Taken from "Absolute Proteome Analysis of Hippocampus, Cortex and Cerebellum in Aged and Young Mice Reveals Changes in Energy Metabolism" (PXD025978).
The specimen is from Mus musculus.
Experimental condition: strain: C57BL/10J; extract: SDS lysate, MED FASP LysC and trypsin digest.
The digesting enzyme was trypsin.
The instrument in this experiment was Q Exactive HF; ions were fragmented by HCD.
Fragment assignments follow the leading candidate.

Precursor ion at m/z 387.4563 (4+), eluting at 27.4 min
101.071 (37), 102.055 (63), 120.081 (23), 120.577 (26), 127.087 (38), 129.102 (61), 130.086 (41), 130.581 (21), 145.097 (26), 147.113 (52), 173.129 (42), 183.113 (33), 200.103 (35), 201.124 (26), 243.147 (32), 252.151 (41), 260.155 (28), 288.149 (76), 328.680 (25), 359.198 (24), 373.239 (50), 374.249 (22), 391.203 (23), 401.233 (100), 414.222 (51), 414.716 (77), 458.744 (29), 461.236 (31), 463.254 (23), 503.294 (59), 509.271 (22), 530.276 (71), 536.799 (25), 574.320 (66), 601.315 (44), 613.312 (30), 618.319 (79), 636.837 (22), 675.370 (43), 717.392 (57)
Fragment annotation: 147.113 = y1 | 374.249 = y3 | 503.294 = y4 | 252.151 = y4++ | 618.319 = y5 | 717.392 = y6 | 359.198 = y6++ | 458.744 = y8++ | 509.271 = y9++ | 288.149 = b2 | 401.233 = b3 | 530.276 = b4 | 129.102 = y1-H2O | 130.086 = y1-NH3 | 201.124 = y2-NH3 | 243.147 = y4-H2O++ | 414.222 = y7-H2O++ | 414.716 = y7-NH3++ | 613.312 = b5-H2O | 260.155 = a2 | 373.239 = a3 | 200.103 = int. AQ | 101.071 = imm. Q | 102.055 = imm. E
Top hit: RMIETAQVDERAK
Confidence: 99%
Mods: none | Chemical formula: C63H111N21O22S | Calculated mass: 1545.7933 Da | Mass error: +1.8 ppm | Matched intensity: 70% | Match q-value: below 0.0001 | Protein's organism: Mus musculus | Order taken from the database: R1-M2, A6-Q7, R11-A12